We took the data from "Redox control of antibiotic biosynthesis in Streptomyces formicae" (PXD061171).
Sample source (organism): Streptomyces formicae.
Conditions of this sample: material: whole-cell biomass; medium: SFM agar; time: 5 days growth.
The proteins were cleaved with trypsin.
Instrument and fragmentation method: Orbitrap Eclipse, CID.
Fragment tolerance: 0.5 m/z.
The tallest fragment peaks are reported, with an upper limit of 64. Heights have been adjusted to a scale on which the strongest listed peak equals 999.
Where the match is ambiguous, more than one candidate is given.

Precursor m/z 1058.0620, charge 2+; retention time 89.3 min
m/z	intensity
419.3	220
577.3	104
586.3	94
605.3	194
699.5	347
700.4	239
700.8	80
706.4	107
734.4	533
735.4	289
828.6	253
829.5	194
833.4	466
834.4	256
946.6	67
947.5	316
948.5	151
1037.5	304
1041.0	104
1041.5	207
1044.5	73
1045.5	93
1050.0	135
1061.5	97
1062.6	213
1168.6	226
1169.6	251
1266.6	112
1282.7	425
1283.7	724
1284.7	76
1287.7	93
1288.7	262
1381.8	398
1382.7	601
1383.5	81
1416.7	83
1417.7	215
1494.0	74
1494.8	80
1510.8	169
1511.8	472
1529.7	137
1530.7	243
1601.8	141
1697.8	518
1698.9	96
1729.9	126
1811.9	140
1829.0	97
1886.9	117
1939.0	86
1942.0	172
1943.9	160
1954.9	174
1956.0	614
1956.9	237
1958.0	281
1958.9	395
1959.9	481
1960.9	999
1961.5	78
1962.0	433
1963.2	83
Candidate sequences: {"[+304.2071]-NWEVNNPEELAQVLR": 0.99}
Mods: a TMTpro tag on the N-terminus
Molecular formula: C87[13C]7H148N24[15N]2O29
Precursor error: +0.6 ppm
Bond coverage: 9 of 14
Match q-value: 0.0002
Source protein: Catalase-peroxidase (katG, A0A291Q0V3)
Peak identities: [(734.4, "b3"), (1511.8, "b10-18"), (833.4, "b4"), (1282.7, "y11"), (1381.8, "y12"), (699.5, "y6"), (947.5, "b5"), (1037.5, "y9-17"), (735.4, "b3+i"), (834.4, "b4+i"), (828.6, "y7"), (1168.6, "y10"), (419.3, "b1"), (605.3, "b2"), (1510.8, "y13"), (948.5, "b5+i"), (1529.7, "b10"), (706.4, "a3"), (577.3, "a2"), (1061.5, "b6"), (586.3, "y5"), (1287.7, "b8"), (1416.7, "b9"), (1044.5, "b6-17")]